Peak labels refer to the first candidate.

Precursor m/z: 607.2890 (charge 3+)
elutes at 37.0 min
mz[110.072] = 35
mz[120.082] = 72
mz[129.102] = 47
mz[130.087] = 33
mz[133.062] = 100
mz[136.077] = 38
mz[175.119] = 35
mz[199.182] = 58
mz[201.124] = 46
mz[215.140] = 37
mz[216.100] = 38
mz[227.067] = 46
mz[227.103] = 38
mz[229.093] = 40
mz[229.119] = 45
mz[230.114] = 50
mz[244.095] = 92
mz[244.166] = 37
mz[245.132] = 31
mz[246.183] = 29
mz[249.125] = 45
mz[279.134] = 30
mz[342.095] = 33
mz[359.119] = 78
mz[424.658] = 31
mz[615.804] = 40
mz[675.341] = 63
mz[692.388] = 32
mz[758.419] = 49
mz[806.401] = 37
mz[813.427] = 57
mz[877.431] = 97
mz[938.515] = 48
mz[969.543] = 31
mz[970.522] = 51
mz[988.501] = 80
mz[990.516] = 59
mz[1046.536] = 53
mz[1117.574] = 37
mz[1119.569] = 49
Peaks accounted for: 246.183 y2+ +VK; 806.401 y6+; 877.431 y7+ +A; 990.516 y8+ +I; 1119.569 y9+ +E; 244.095 b2+ +DQ; 359.119 b3+ +D; 129.102 y1-H2O+; 130.087 y1-NH3+; 813.427 y7-CH4SO+; 615.804 y10-NH3++; 227.067 b2-NH3+; 342.095 b3-NH3+; 216.100 a2+; 110.072 Imm-H; 120.082 Imm-F
ID: DQDLTQEIAM(+15.99)EHFVK
P(correct): 98%
Molecular formula: C78H122N20O28S | Theoretical neutral mass: 1818.8458 Da | Backbone bonds with an ion: 7 of 14 | Neutral mass: 1818.845 Da | Residues whose order the peaks leave open: D1-Q2, L4-Q6, M10-F13, V14-K15

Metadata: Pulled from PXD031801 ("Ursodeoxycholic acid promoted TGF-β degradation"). The sample was obtained from Mus musculus. Sample conditions: strain: HEK293T; material: immunoprecipitate from cells. Enzyme used for proteolysis: trypsin. Fragmentation: HCD; instrument: Orbitrap Fusion Lumos.